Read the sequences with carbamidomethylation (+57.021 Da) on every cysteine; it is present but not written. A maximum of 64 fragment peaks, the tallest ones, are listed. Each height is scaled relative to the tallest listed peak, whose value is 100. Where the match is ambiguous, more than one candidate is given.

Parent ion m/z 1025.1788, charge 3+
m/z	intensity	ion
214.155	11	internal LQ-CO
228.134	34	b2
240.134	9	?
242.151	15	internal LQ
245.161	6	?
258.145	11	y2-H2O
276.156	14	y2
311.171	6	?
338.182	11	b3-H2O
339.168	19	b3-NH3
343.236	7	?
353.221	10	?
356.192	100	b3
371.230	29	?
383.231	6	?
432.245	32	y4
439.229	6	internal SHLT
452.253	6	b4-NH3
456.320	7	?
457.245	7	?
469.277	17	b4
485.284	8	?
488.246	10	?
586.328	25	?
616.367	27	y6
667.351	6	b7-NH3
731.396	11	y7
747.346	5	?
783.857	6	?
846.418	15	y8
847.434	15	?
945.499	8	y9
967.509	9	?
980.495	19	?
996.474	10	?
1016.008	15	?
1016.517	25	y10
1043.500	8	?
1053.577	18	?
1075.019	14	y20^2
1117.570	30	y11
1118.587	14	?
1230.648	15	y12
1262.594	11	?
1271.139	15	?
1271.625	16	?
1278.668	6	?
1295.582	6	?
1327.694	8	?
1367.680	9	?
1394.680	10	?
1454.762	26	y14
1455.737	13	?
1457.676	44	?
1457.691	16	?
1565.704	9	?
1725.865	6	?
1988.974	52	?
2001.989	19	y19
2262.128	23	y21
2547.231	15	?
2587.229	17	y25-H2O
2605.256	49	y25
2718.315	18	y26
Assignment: NLQLGGTQIM(+15.99)YNNGVSHLTAVDDLAGVEK
Estimated confidence: 99%
Alternative assignments: nothing close
Modified residues: oxidation on M10
Calculated monoisotopic mass: 3072.5186 Da
Precursor error: -1.3 ppm
Protein match: Acetyl-CoA carboxylase (ACC1, Q00955)
Taxon: Saccharomyces cerevisiae
Neutral mass: 3072.515 Da
Cleavage: one end was not made by the enzyme

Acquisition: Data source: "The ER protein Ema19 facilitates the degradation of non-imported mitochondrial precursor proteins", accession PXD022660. Species in the dataset: Chlamydomonas reinhardtii and Saccharomyces cerevisiae. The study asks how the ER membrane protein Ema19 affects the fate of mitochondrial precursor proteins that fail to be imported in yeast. The sample: material: cell lysate; medium: full medium with 2% glucose; extract: GFP-Trap co-immunoprecipitation, on-bead tryptic digest. Cleavage enzyme: trypsin. The peptides were measured on Q Exactive HF. Note that fragments of known charge are reported as if singly charged.